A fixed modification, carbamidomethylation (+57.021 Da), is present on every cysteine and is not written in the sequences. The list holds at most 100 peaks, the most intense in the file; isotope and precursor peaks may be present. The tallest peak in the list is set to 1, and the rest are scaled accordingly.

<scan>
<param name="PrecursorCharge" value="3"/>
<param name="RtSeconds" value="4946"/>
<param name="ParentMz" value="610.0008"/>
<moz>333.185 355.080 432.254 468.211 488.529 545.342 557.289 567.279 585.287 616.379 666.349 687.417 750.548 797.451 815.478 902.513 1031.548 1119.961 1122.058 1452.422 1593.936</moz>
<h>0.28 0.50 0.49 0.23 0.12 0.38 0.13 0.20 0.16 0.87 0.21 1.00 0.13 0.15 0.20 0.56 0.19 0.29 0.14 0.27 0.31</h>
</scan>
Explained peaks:
333.185,y3
432.254,y4
545.342,y5
616.379,y6
687.417,y7
815.478,y8
902.513,y9
1031.548,y10
585.287,b6
797.451,b8
468.211,b5-H2O
567.279,b6-H2O
666.349,b7-H2O
Proposed sequence: EIEGGVVLESQAALVASR
Probability correct: 99%
Molecular formula: C78H134N22O28
Matched intensity: 72%
Cleavages seen: 9 of 17
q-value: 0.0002
Observed mass: 1826.981 Da

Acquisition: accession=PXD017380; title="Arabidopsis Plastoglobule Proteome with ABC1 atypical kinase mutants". In terms of species, the sample is from Arabidopsis thaliana. Sample details: strain: Col-0; time: 2.5 weeks growth; medium: soil, 16 hour photoperiod. Proteins were digested with trypsin. Instrument used: Q Exactive.